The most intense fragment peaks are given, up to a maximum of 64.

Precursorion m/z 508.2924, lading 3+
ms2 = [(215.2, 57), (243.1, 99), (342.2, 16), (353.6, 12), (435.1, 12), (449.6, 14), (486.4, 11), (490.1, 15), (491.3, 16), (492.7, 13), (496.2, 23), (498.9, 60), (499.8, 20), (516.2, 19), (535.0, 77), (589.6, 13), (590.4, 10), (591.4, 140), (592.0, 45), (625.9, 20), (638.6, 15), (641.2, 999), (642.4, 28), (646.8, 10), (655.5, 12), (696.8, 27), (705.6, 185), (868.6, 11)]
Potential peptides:
1. IEVLSLYFGRPTK: confident, 99%
PTMs: none; Calculated monoisotopic mass: 1521.8555 Da; Explained intensity: 79%; Bond coverage: 3 of 12; Neutral mass: 1521.855 Da
Interpreted peaks:
- a2, 215.2
- b2, 243.1
- y9++, 535.0
- y10++, 591.4
- y11++, 641.2
- y12++ or y6, 705.6

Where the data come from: Species in the dataset: Bathymodiolus thermophilus and Bathymodiolus azoricus. Experimental condition: material: gill tissue. The digestion used trypsin. Fragment masses are of low resolution, good to about 0.5 m/z.